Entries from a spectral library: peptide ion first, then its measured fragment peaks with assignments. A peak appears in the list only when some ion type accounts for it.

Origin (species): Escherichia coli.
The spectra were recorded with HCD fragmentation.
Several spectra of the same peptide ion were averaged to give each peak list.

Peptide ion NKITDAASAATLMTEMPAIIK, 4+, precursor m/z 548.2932
[187.146, 18] y3++
[226.120, 31] b2-NH3
[244.131, 85] AAT internal
[260.199, 24] y2
[282.184, 36] PAI internal
[541.375, 100] y5
[572.308, 27] b5
[643.344, 53] b6
[714.381, 24] b7
[902.508, 46] y8
[1015.533, 16] y9-H2O
[1026.526, 20] b11-H2O
[1033.550, 23] y9
ID confidence: 99%

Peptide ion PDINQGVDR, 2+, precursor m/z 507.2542
[72.081, 8] immonium V
[84.045, 2] immonium Q-NH3
[86.097, 29] immonium L/I
[87.056, 2] immonium N
[101.071, 2] immonium Q
[112.087, 2] immonium R-NH3
[129.102, 4] GV-CO internal
[157.097, 3] GV internal
[158.093, 3] y1-NH3
[175.119, 35] y1
[185.092, 35] a2
[213.087, 100] b2
[228.134, 2] IN internal
[243.109, 3] NQ internal
[273.119, 4] y2-NH3
[290.146, 5] y2
[298.176, 3] a3
[300.130, 2] NQG internal
[326.171, 10] b3
[343.161, 2] DIN internal
[389.214, 3] y3
[423.188, 2] b4-NH3
[429.208, 2] y4-NH3
[440.214, 5] b4
[446.236, 26] y4
[556.284, 2] y5-H2O
[557.268, 7] y5-NH3
[574.294, 15] y5
[671.311, 6] y6-NH3
[688.337, 36] y6
[784.395, 2] y7-NH3
[801.421, 19] y7
[899.423, 2] y8-NH3
[916.449, 15] y8
ID confidence: 99%